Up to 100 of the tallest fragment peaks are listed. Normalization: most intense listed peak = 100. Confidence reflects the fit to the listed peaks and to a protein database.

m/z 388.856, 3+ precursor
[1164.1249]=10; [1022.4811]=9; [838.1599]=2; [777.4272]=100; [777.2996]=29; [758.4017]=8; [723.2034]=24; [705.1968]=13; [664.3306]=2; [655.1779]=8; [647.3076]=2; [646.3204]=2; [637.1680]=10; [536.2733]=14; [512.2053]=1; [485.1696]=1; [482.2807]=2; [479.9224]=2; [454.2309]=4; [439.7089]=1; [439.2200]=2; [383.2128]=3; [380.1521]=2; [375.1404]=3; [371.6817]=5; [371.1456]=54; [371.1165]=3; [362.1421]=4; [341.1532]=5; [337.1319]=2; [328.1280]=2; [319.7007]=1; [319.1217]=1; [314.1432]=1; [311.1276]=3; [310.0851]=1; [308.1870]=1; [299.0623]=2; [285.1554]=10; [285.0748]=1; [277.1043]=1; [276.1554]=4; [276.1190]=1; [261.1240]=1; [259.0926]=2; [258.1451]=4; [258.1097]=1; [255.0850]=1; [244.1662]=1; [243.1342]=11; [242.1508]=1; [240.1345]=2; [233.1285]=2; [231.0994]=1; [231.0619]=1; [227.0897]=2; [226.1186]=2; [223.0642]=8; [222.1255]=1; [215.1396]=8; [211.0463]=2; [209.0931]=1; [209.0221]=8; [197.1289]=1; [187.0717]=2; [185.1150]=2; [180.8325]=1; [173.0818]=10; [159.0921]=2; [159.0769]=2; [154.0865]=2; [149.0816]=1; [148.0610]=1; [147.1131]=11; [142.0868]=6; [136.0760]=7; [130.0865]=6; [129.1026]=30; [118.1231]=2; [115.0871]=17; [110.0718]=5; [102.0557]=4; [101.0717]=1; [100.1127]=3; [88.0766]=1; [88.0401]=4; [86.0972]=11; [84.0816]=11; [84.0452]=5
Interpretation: AADDKQPYEK
Conf.: 99%
PTMs: none
Elemental formula: C50H77N13O19
Intensity explained: 25%
Bond coverage: 7 of 9
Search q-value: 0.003
Protein: High mobility group protein B1 (HMGB1, P09429)
Observed mass: 1163.546 Da
Fragment assignments:
129.1026,y1-H2O+
115.0871,a2+
536.2733,y4+
84.0816,Imm-K-NH3
147.1131,y1+
1022.4811,y8+
136.0760,Imm-Y
130.0865,y1-NH3+
84.0452,Imm-E-H2O
258.1451,y2-H2O+
102.0557,Imm-E
454.2309,y7++
88.0401,Imm-D
276.1554,y2+
439.2200,y3+
646.3204,y5-H2O+
647.3076,y5-NH3+
664.3306,y5+
258.1097,b3+
101.0717,Imm-Q

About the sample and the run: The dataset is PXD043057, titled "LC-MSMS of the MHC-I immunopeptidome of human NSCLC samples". The sample originates from Homo sapiens. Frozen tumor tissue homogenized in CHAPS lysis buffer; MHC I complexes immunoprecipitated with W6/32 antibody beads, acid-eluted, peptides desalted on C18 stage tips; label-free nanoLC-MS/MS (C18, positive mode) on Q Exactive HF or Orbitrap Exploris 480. Sample conditions: material: lung tumor tissue; clinical group: non-small cell lung carcinoma; extract: MHC class I immunoprecipitation (W6/32), eluted peptides. The samples were not digested with a protease.